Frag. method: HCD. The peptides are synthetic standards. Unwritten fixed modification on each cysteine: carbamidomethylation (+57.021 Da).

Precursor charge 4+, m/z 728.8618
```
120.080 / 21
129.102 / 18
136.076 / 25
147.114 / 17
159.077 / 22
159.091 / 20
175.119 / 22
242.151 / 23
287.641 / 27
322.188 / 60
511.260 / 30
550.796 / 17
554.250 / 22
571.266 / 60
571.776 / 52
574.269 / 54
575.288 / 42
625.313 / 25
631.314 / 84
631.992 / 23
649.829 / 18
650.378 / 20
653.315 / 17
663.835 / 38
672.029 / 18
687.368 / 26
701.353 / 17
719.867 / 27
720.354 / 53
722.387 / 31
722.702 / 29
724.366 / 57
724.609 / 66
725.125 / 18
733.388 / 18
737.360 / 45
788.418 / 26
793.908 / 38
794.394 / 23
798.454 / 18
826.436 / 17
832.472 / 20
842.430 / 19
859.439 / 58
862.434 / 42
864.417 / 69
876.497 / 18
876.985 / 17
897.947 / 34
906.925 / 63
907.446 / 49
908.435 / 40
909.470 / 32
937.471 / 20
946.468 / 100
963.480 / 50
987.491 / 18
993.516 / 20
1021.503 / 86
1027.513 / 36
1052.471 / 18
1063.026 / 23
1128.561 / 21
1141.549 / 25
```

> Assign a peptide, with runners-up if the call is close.
GEAGERGPPGLPAHLDEELQATLHDFR (0.99)

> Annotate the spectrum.
y1: 175.119
y2: 322.188
y4: 574.269
y4^2+: 287.641
y5: 687.368
y6: 788.418
y7: 859.439
y8: 987.491
y9^2+: 550.796
y12^2+: 737.360
y13^2+: 793.908
y14^2+: 862.434
y14^3+: 575.288
y15^2+: 897.947
y16^2+: 946.468
y16^3+: 631.314
y19^3+: 720.354
y20^2+: 1128.561
y25^3+: 909.470
b10: 908.435
b11: 1021.503
b11^2+: 511.260
b14^2+: 663.835
b18^2+: 906.925
b19^2+: 963.480
b20^2+: 1027.513
b21^2+: 1063.026
b25^3+: 864.417
y7-NH3: 842.430
y16-H2O^2+: 937.471
a2: 159.077
a11: 993.516
prec-H2O^4+: 724.366
prec-NH3^4+: 724.609
internal LQ: 242.151
F immonium: 120.080